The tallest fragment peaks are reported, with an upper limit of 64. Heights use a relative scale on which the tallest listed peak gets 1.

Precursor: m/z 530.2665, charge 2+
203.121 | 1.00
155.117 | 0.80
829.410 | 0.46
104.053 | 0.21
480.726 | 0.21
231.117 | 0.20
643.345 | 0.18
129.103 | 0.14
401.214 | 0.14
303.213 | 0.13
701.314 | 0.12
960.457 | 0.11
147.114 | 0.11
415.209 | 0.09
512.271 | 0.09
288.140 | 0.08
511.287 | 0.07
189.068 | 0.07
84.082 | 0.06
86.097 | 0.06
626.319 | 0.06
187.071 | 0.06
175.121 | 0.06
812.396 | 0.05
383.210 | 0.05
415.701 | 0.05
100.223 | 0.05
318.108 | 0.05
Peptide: VMGENPERK
Reliability: near certain, 99%
Modified residues: none | Formula: C43H74N14O15S | Cleavages seen: 6 of 8 | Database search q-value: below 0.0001 | Stretches of unproven order: N5-E7
Explained peaks: 84.082: imm. K-NH3, 104.053: imm. M, 129.103: y1-H2O, 147.114: y1, 187.071: internal GE, 189.068: internal MG, 203.121: a2, 231.117: b2, 288.140: b3, 303.213: y2, 415.209: y7++, 480.726: y8++, 626.319: y5-NH3, 643.345: y5, 812.396: y7-NH3, 829.410: y7, 960.457: y8

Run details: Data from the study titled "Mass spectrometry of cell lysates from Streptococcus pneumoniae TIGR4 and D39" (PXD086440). Species listed for the study: Streptococcus pneumoniae TIGR4 and Streptococcus pneumoniae D39. The protease used was trypsin. Acquired on Q Exactive HF.